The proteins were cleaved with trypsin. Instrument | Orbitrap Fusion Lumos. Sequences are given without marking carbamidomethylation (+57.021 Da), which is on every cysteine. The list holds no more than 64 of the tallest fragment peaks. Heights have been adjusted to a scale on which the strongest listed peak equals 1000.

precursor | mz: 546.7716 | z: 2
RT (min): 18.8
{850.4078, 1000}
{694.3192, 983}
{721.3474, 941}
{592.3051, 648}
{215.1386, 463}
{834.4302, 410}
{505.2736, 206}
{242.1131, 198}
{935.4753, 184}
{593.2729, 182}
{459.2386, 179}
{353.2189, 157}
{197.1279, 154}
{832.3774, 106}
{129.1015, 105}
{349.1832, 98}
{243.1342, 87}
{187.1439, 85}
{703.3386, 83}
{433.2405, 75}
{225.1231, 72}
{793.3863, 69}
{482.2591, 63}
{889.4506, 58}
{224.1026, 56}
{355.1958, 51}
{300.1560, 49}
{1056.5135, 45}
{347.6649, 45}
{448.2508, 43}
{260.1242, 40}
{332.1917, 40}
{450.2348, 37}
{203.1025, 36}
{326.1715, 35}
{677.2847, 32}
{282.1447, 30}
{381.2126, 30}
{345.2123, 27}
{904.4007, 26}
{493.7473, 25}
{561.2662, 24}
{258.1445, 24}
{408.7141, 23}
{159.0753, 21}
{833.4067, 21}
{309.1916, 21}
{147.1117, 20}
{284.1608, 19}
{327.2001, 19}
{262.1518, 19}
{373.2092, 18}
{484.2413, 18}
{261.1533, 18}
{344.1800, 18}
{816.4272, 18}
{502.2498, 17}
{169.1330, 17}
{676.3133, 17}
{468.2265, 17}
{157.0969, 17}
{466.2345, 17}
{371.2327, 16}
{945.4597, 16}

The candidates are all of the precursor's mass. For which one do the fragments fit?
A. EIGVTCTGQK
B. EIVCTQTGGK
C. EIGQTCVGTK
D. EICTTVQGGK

A (EIGVTCTGQK). Match counts for b and y ions: 10 for A, 6 for B, 6 for C and 6 for D.

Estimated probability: 99%
Assignments: 147.1117 = y1 +K, 332.1917 = y3 +GQ, 433.2405 = y4 +T, 593.2729 = y5 +C, 694.3192 = y6 +T, 347.6649 = y6++, 793.3863 = y7 +V, 850.4078 = y8 +G, 243.1342 = b2 +EI, 300.1560 = b3 +G, 129.1015 = y1-H2O, 258.1445 = y2-NH3, 676.3133 = y6-H2O, 677.2847 = y6-NH3, 225.1231 = b2-H2O, 282.1447 = b3-H2O, 381.2126 = b4-H2O, 215.1386 = a2, 157.0969 = GV internal, 159.0753 = TG internal